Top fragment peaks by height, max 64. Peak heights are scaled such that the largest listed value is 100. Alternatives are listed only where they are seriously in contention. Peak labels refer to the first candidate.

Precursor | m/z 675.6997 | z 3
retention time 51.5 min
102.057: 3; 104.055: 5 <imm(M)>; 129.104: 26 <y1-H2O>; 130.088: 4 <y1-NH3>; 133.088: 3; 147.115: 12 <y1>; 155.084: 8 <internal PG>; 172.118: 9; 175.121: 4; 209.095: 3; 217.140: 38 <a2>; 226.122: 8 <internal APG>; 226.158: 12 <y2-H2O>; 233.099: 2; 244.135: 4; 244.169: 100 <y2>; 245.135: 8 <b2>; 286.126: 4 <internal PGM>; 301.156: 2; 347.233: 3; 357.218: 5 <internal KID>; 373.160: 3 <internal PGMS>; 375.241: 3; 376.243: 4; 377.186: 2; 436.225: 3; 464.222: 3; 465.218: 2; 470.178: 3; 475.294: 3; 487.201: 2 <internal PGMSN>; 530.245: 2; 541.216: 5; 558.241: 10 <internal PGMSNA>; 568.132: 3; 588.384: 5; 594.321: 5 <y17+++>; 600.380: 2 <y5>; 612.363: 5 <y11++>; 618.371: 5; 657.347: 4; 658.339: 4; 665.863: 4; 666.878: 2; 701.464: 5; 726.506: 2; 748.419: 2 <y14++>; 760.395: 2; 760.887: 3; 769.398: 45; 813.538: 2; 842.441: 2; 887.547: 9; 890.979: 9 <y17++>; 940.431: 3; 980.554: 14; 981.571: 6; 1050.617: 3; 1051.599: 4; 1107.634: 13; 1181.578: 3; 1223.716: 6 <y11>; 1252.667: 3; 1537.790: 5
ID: MIPGMSNAPGLDQIKIDPK
Estimated confidence: fairly high
Molecular formula: C88H149N23O27S2 | Matched intensity: 57% | Protein's organism: Carnobacterium divergens | Observed mass: 2024.077 Da | Stretches of unproven order: M1-I2, P3-M5, S6-A8, P9-I14, K15-D17
Probable second peptide in the scan: DKGYWIIQSIK/2 at m/z 675.89, with b2 244.135, b3 301.156, y3 347.233, b4 464.222, y4 475.294, y6 701.464, y7 887.547, y8 1050.617, y9 1107.634

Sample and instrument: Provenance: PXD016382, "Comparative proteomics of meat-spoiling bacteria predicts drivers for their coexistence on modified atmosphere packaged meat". The sample: material: bacterial cells; medium: meat simulation medium; time: exponential growth phase. The protease here was trypsin. How were the spectra acquired? On Q Exactive HF-X, using HCD.